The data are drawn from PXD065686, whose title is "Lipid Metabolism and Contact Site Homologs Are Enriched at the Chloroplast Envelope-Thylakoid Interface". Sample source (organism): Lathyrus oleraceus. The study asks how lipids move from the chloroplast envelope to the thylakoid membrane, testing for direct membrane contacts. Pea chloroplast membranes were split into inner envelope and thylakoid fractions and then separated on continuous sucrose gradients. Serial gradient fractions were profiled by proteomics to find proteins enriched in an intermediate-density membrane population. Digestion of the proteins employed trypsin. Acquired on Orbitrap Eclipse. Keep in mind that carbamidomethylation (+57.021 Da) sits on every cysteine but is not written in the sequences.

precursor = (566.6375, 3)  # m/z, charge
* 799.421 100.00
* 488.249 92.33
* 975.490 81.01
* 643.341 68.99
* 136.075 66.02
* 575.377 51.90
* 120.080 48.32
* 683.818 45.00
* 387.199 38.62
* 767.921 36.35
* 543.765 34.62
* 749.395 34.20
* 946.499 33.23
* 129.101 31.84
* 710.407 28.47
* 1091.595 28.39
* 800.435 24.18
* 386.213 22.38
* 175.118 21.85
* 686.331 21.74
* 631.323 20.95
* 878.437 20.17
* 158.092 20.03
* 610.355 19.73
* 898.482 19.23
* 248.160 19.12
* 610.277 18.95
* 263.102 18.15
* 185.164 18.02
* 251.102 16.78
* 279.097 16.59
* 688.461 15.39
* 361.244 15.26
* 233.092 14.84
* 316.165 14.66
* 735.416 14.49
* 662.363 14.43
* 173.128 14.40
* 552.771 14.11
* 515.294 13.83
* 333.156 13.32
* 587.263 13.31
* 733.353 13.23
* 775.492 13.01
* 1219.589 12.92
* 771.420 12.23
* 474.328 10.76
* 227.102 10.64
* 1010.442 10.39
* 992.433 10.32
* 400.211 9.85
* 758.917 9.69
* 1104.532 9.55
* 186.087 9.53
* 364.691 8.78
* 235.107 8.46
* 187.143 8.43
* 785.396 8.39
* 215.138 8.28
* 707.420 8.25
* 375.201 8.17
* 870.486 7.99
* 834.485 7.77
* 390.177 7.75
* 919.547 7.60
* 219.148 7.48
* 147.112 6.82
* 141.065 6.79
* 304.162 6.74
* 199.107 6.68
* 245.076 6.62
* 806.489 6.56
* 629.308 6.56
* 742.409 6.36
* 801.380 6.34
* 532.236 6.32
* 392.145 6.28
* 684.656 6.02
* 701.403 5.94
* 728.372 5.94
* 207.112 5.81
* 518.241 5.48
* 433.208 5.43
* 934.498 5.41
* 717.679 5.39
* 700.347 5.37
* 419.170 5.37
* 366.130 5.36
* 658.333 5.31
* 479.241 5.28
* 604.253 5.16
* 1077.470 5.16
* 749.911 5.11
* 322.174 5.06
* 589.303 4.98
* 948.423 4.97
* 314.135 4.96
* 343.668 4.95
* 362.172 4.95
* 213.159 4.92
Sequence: YDSIKGDGSSITLLTK 0.99
Formula: C74H124N18O27 | Monoisotopic mass: 1696.8883 Da | Error: +1.4 ppm | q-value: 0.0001 | Protein match: Uncharacterized protein (KIW84_057316, A0A9D5ANP0) | Location: 476-491 | Protein's organism: Pisum sativum | Neutral mass: 1696.891 Da | Stretches of unproven order: I4-K5, G6-D7, G8-S9
Explained peaks: [(129.101, "y(1)-H2O"), (136.075, "immonium Y"), (147.112, "y(1)"), (248.160, "y(2)"), (251.102, "a(2)"), (279.097, "b(2)"), (361.244, "y(3)"), (366.130, "b(3)"), (474.328, "y(4)"), (575.377, "y(5)"), (589.303, "b(5)-H2O"), (688.461, "y(6)"), (701.403, "y(14)-H2O++"), (710.407, "y(14)++"), (758.917, "y(15)-H2O++"), (767.921, "y(15)++"), (775.492, "y(7)"), (919.547, "y(9)"), (992.433, "b(10)-H2O"), (1010.442, "b(10)"), (1091.595, "y(11)")]
Probably co-isolated: LVM[+15.9949]RDPAVFDEPESFKPDR/4 at m/z 566.78, with y(1) 175.118, b(2) 213.159, y(3) 387.199, y(4) 515.294, b(5) 631.323, y(5) 662.363, b(6) 728.372, y(6) 749.395, y(7) 878.437, b(8) 898.482, y(8) 975.490, y(9) 1104.532